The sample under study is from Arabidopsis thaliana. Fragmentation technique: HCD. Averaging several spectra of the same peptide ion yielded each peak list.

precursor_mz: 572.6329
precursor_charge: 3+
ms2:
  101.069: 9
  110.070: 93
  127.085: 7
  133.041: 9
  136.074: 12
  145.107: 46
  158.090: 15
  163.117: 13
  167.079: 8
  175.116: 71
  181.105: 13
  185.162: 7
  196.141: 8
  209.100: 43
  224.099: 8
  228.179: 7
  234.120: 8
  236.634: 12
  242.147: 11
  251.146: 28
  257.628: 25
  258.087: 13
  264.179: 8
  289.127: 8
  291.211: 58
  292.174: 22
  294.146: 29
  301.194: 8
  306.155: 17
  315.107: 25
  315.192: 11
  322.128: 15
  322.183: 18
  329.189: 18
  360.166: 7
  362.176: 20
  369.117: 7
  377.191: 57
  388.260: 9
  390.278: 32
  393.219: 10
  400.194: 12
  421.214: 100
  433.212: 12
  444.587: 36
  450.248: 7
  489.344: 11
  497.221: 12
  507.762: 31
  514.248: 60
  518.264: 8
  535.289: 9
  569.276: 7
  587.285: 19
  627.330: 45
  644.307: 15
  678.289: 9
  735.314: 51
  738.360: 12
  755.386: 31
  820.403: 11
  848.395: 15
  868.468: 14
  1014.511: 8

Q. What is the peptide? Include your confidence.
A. [iTRAQ4plex]-FEPC[Carbamidomethyl]GLIQLHAMR
Estimated confidence: 0.99

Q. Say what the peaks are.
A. y1 (175.116), y2 (306.155), y3 (377.191), y4 (514.248), y4^2 (257.628), y5 (627.330), y6 (755.386), y7 (868.468), b1 (292.174), b2 (421.214), b3 (518.264), b4 (678.289), b5 (735.314), b6 (848.395), y1-NH3 (158.090), y2-NH3 (289.127), y3-NH3 (360.166), y4-NH3 (497.221), y6-NH3 (738.360), a1 (264.179), a2 (393.219), a6 (820.403), internal-HA-CO (181.105), internal-HA (209.100), internal-IQ (242.147), internal-LH (251.146), internal-PC[Carbamidomethyl] (258.087), internal-PC[Carbamidomethyl]G (315.107), internal-LHA (322.183), imm. Q (101.069), imm. H (110.070), imm. C(cam) (133.041), tag ion (145.107)

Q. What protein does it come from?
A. Granule-bound starch synthase 1, chloroplastic/amyloplastic (GBSS1, Q9MAQ0), residues 485 to 497.

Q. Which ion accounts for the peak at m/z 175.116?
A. It is y1 at m/z 175.116: the last residue (R), charge 1+.